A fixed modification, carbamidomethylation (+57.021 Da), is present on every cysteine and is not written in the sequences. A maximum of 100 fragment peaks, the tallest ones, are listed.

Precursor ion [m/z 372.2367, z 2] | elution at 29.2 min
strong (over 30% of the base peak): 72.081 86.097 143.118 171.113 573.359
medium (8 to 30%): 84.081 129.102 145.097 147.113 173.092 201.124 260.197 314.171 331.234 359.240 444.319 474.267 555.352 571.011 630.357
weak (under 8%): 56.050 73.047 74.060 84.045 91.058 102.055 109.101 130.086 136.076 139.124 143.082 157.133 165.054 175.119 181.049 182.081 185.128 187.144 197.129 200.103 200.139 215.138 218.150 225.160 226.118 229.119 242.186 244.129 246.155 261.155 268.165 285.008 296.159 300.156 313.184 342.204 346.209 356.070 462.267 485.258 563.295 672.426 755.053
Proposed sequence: AVELALK
How sure: confident
Close rivals: none
Theoretical neutral mass: 742.4589 Da; Precursor error: -0.1 ppm; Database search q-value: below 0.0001; Protein: acetyl-CoA C-acetyltransferase (SMACR_04779, A0A8S9A127); Location: 332-338; Taxon: Sordaria macrospora; Order taken from the database: none
Peak assignments: 72.081: imm V | 84.045: imm E-H2O | 84.081: imm K-NH3 | 86.097: imm L/I | 102.055: imm E | 129.102: y1-H2O | 130.086: y1-NH3 | 143.118: a2 | 147.113: y1 | 157.133: internal LA-CO | 171.113: b2 | 185.128: internal LA | 201.124: internal VE-CO | 229.119: internal VE | 242.186: y2-H2O | 260.197: y2 | 296.159: internal ELA-H2O | 300.156: b3 | 314.171: internal ELA | 331.234: y3 | 342.204: internal VEL | 444.319: y4 | 555.352: y5-H2O | 573.359: y5 | 672.426: y6

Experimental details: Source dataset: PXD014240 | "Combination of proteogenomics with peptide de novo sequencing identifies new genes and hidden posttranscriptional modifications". The biological material was derived from Sordaria macrospora. Sample conditions: strain: R19027 (wild type); genotype: wild type; genome: PRJNA391581; material: mycelium; time: 7 days; medium: BMM liquid medium; method: trypsin digestion, pH 8. Enzyme used for proteolysis: trypsin.